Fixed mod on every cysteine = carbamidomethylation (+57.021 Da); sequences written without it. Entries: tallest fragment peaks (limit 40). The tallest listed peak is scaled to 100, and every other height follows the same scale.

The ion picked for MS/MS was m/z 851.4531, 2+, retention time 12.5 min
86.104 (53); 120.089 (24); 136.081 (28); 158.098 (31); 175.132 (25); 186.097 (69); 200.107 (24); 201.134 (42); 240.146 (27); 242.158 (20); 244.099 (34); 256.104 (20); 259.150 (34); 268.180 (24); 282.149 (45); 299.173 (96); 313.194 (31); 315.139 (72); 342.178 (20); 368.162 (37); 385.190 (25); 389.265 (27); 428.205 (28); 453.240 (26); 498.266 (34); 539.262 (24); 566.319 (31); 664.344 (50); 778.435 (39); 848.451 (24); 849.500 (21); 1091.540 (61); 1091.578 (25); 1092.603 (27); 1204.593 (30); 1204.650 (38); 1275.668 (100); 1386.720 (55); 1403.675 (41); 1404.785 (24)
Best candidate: NAIQAINEAISSTLTR
Chance of being right: 90%
Other contenders: none in contention
Intensity explained: 38%
Bonds covered: 7 of 15
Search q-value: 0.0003
Fragment ions:
  158.098 a2
  259.150 y2-NH3
  282.149 b3-NH3
  299.173 b3
  389.265 y3
  498.266 b5
  664.344 y6
  848.451 y8
  1091.578 y10
  1204.650 y11
  1275.668 y12
  1386.720 y13-NH3

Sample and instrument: The sample: organism: Helicobacter pylori. Enzymatic digestion was performed using trypsin.